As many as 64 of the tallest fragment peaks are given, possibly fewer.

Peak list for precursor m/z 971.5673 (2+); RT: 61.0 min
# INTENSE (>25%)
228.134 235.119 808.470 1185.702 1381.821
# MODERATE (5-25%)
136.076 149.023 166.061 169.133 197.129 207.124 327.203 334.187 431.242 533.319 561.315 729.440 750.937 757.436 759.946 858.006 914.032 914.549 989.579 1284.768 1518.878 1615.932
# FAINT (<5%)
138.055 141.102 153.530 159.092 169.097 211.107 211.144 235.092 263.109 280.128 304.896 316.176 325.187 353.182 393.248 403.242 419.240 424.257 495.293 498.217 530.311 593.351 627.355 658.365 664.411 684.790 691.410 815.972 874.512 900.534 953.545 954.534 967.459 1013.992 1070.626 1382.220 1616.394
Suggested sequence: VQVPHPVPVPVERPVPVP
Posterior probability: 0.99
Also possible: none in contention
PTMs: none
Molecular formula: C92H148N24O22
Theoretical neutral mass: 1941.1200 Da
Bonds covered: 10 of 17
Source protein: Uncharacterized protein (HERILL_LOCUS8684, A0A7R8URU7)
Residues: 295-312
Taxon: Hermetia illucens
Measured neutral mass: 1941.120 Da
Interpreted peaks: y13 1381.821, int. PH 235.119, y11 1185.702, b2 228.134, y15(2+) 808.470, int. PH-CO 207.124, y9 989.579, b5 561.315, int. VPHP 431.242, y15 1615.932, b7 757.436, y2-H2O 197.129, b3 327.203, int. VPH 334.187, y14-H2O(2+) 750.937, y14(2+) 759.946, y16(2+) 858.006, b17(2+) 914.032, y14 1518.878, a5 533.319, y12 1284.768, a7 729.440, y13(2+) 691.410, y6 664.411, b6 658.365, b15(2+) 815.972, int. QVP 325.187, y11(2+) 593.351, b4 424.257, b2-NH3 211.107, y9(2+) 495.293, y4-H2O 393.248, y8-H2O 874.512, y10-H2O 1070.626

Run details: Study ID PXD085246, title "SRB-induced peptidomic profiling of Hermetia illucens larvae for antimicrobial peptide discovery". The origin of the sample is Hermetia illucens. Experimental condition: material: whole larvae; time: fifth-instar larvae, 24 h after challenge; treatment: untreated control; extract: 8 M urea lysate, ultrafiltration filtrate (peptides). Enzyme field: none; sample not digested. Mass spectrometer Q Exactive HF-X, fragmentation HCD.